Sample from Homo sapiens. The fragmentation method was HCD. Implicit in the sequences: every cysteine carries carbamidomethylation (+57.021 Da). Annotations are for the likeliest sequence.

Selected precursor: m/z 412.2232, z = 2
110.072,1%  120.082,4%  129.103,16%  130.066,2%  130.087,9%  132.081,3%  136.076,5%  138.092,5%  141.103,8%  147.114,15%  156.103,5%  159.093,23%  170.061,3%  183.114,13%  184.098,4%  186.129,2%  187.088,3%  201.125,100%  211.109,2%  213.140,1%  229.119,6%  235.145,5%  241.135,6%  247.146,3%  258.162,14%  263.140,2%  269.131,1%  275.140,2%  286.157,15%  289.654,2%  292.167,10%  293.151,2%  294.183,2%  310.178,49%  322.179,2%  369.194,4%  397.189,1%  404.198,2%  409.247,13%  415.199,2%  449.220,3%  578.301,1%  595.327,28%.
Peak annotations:
147.11	y_1
310.18	y_2
409.25	y_3
595.33	y_4
229.12	b_2
415.20	b_3
129.10	y_1-H2O
130.09	y_1-NH3
292.17	y_2-H2O
293.15	y_2-NH3
578.30	y_4-NH3
289.65	y_4-NH3 2+
211.11	b_2-H2O
397.19	b_3-H2O
201.13	a_2
235.15	internal-VY-CO
258.16	internal-WV-CO
263.14	internal-VY
286.16	internal-WV
449.22	internal-WVY
136.08	Y immonium
159.09	W immonium
Top hit: DLWVYK (confidence 0.90)
Modifications: none | Molecular formula: C41H58N8O10 | Precursor mass error: +5.2 ppm | Backbone bonds with an ion: 4 of 5 | Measured neutral mass: 822.432 Da